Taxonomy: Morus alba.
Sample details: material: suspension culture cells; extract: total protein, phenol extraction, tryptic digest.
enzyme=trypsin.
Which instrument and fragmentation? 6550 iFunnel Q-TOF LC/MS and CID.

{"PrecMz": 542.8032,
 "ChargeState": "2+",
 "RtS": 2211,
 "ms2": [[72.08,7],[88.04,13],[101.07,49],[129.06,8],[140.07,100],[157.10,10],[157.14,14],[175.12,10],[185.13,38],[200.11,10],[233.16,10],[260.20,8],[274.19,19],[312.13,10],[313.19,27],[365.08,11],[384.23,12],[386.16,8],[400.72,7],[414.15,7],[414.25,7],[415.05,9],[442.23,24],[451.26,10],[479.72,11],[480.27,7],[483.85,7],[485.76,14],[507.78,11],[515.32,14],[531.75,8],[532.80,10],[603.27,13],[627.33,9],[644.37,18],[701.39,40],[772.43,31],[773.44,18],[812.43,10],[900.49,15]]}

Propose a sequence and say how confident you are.
ALQAGEQLVR [high]

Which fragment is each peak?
{"72.08": "imm(V)", "101.07": "imm(Q)", "157.14": "a2", "175.12": "y1", "185.13": "b2", "274.19": "y2", "313.19": "b3", "384.23": "b4", "386.16": "int QAGE", "442.23": "y8-17^2", "515.32": "y4", "644.37": "y5", "701.39": "y6", "772.43": "y7", "900.49": "y8"}

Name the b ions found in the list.
b2, b3 and b4.

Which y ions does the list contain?
y1, y2, y4, y5, y6, y7 and y8.

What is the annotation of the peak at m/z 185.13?
The signal at m/z 185.13 corresponds to b2, namely the first 2 residues (AL), charge 1+.